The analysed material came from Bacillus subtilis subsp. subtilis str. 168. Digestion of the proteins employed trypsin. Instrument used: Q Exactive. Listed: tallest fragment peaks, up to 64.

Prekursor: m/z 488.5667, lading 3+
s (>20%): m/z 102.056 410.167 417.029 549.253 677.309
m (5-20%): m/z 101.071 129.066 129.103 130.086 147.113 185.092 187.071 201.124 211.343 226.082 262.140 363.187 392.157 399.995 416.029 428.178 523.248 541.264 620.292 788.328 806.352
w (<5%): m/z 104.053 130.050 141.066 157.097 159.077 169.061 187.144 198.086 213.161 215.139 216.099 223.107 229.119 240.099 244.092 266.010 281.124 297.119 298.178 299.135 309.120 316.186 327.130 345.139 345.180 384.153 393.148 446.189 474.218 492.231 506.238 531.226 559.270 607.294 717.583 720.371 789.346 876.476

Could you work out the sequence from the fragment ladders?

From precursor m/z 488.5667 and charge 3+, the neutral mass comes to 1462.678 Da.

y ions, from the C-terminus, starting at water plus a proton (19.018):
y1 147.113: +128.095 = K
y2 262.140: +115.027 = D
y3 363.187: +101.047 = T
y4 492.231: +129.044 = E
y5 549.253: +57.022 = G
y6 620.292: +71.039 = A
y7 677.309: +57.017 = G
y8 806.352: +129.043 = E
MH+ exceeds the last y ion by 657.33, corresponding to a stretch that the mass alone does not identify

The b ladder begins at 1.007 (a proton) and is read from the N-terminus:
b2 244.092: +243.085 = possibly D + Q, or E + N, or G + W
b3 345.139: +101.047 = T
b4 446.189: +101.050 = T
b5 559.270: +113.081 = L/I

Joining the ladders at b 559.270 and y 806.352: 99.07 = V

These singly charged ions give only part of the sequence: <243.085>TTLVEGAGETDK. L stands for leucine or isoleucine, which have the same mass.

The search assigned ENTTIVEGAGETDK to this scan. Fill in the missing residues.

- EN: calculated 243.086, observed 243.085
Its calculated mass is 1462.679 Da, and the precursor gives 1462.678.

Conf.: 0.99
Labelled peaks: 101.07 is internal GA-CO | 102.06 is a1 | 129.07 is internal GA | 129.10 is y1-H2O | 130.09 is y1-NH3 | 147.11 is y1 | 159.08 is internal EG-CO | 169.06 is internal EG-H2O | 187.07 is internal EG | 187.14 is internal TI-CO | 201.12 is internal VE-CO | 213.16 is internal IV | 215.14 is internal TI | 216.10 is a2 | 226.08 is b2-H2O | 229.12 is internal VE | 244.09 is b2 | 262.14 is y2 | 298.18 is internal TTI-H2O | 316.19 is internal TTI | 327.13 is b3-H2O | 345.14 is b3 | 345.18 is y3-H2O | 363.19 is y3 | 428.18 is b4-H2O | 446.19 is b4 | 474.22 is y4-H2O | 492.23 is y4 | 541.26 is b5-H2O | 549.25 is y5 | 559.27 is b5 | 620.29 is y6 | 677.31 is y7 | 806.35 is y8